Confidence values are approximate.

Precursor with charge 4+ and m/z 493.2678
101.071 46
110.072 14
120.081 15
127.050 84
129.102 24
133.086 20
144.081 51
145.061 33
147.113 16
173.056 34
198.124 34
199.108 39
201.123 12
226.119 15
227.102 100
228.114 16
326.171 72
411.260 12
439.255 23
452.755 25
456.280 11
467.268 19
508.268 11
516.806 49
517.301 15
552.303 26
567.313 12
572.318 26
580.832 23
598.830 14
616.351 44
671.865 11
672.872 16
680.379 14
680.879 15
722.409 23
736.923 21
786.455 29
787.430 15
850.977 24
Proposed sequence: GDPEVLQAQVERIMTRK
Probability correct: 0.99
Modifications: none
Chemical formula: C83H144N26O27S
Calculated mass: 1969.0415 Da
Bonds covered: 10 of 16
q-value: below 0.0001
Protein: Transient receptor potential cation channel subfamily M member 4 (Trpm4, Q7TN37)
Species: Mus musculus
Measured neutral mass: 1969.042 Da
Order taken from the database: G1-D2, E11-R16
Ion assignments: Q immonium (101.071) | y1-H2O (129.102) | a2 (145.061) | y1 (147.113) | b2 (173.056) | int(PEV) (326.171) | int(PEVL) (439.255) | y7++ (467.268) | y8++ (516.806) | int(PEVLQ) (567.313) | y9-NH3++ (572.318) | y9++ (580.832) | y10++ (616.351) | y11-NH3++ (671.865) | y11++ (680.379) | y11++ isotope (680.879) | y12++ (736.923) | y13++ (786.455) | y14++ (850.977)

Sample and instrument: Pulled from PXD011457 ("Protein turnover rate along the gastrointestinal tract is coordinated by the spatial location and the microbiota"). Taxonomy: Mus musculus. The sample: fraction: SAX fraction pH 11. Enzyme: trypsin. Tandem mass spectra were obtained by HCD.